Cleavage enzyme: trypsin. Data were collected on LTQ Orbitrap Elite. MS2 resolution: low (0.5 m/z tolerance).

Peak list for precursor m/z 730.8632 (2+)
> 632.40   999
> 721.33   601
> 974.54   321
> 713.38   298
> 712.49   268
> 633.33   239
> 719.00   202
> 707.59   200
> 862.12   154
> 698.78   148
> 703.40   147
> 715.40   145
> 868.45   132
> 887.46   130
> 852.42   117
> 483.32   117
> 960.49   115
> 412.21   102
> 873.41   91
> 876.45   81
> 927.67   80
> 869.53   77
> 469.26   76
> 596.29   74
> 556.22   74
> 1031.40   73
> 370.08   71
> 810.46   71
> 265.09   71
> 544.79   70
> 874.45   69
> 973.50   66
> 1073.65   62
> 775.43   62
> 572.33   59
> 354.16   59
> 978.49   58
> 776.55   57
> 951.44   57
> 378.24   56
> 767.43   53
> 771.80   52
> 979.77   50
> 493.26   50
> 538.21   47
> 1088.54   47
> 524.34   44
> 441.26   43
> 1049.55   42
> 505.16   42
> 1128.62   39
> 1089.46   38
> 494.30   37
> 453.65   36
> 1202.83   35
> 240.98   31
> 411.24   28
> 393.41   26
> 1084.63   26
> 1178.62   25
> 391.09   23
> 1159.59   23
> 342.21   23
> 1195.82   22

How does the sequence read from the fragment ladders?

From precursor m/z 730.8632 and charge 2+, the neutral mass comes to 1459.712 Da.

With water plus a proton (19.018) as the starting point, the y ladder from the C-terminus reads:
y2 265.09: +246.07 = perhaps D + M, or F + V, or M(+15.99) + V (order unknown)
y3 412.21: +147.12 = F
y4 483.32: +71.11 = A
y5 596.29: +112.97 = L/I
y7 887.46: +291.17 = perhaps C(+57.02) + M, or K/Q + Y (order unknown)
y8 974.54: +87.08 = S
y9 1073.65: +99.11 = V
Going from the last y ion to the whole peptide (MH+): 387.07 = a gap that this step does not resolve

b ions, from the N-terminus, starting at a proton (1.007):
b(n) 978.49: +977.48 = a gap that this step does not resolve
b(n) 1049.55: +71.06 = A
Interval from the last b ion to the full peptide (MH+ less H2O): 393.16 = a gap that this step does not resolve

These singly charged ions give only part of the sequence: [387.07]VS[291.17]LAF[246.07]. Any L could be I.

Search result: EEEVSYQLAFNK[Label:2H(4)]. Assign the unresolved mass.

The gap of 387.07 is EEE, calculated 387.128.
The gap of 291.17 is YQ, calculated 291.122.
The gap of 246.07 is NK[Label:2H(4)], calculated 246.163.
Calculated mass 1459.713 Da; observed 1459.712 Da.

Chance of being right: 0.99
Peak labels:
240.98,b2-H2O
265.09,y2
370.08,b3-H2O
412.21,y3
469.26,b4-H2O
483.32,y4
556.22,b5-H2O
596.29,y5
887.46,y7
960.49,b8-H2O
974.54,y8
978.49,b8
1031.40,b9-H2O
1049.55,b9
1073.65,y9
1178.62,b10-H2O